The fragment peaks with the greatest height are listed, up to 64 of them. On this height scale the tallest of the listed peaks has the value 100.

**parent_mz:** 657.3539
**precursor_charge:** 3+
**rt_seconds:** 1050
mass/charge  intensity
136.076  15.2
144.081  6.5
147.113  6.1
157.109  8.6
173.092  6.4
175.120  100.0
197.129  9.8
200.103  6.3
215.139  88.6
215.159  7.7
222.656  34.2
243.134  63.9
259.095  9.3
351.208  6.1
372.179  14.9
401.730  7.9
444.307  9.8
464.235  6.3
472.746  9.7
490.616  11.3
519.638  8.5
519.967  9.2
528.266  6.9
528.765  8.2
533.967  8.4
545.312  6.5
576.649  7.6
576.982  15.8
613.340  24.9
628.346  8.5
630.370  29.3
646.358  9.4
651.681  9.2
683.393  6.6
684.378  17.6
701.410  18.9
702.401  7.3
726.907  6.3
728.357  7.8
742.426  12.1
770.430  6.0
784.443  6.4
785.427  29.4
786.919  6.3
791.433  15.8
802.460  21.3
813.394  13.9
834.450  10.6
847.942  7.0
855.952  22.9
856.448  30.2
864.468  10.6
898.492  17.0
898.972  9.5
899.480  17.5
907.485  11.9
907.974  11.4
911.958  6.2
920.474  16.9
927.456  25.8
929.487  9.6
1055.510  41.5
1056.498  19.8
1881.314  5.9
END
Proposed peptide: LEEEARQAQITAGELRR, confident
Modifications: none | Theoretical neutral mass: 1969.0341 Da | Mass error: +2.9 ppm | Matched intensity: 70% | Bond coverage: 10 of 16 | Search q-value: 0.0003 | Source protein: OmpA-like domain-containing protein (NITMOv2_2507, A0A0K2GD97) | Position in protein: 106-122 | Observed mass: 1969.040 Da
Matched peaks: {"y1": 175.120, "y3": 444.307, "y3++": 222.656, "y5": 630.370, "y6": 701.410, "y6++": 351.208, "y7": 802.460, "y7++": 401.730, "y15++": 864.468, "y15+++": 576.649, "b2": 243.134, "b3": 372.179, "b6": 728.357, "b8": 927.456, "b8++": 464.235, "b9": 1055.510, "b9++": 528.266, "y1-H2O": 157.109, "y5-NH3": 613.340, "y6-H2O": 683.393, "y6-NH3": 684.378, "y7-H2O": 784.443, "y7-NH3": 785.427, "y13-NH3++": 726.907, "y14-NH3++": 791.433, "y15-NH3++": 855.952, "y16-NH3++": 920.474, "a2": 215.139, "precursor-NH3+++": 651.681, "internal TA": 173.092, "internal QA": 200.103, "internal EE": 259.095, "b9++ 13C": 528.765, "y15-NH3++ 13C": 856.448}

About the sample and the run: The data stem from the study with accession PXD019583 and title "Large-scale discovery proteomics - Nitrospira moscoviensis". The biological material was derived from Nitrospira moscoviensis. The sample: strain: M-1; genome: NZ_CP011801.1; material: cells; medium: NOB mineral salts medium with nitrite; setting: membrane bioreactor, steady state; extract: membrane protein fraction (DDM solubilised). Cleaved with trypsin. Spectra were acquired on Q Exactive.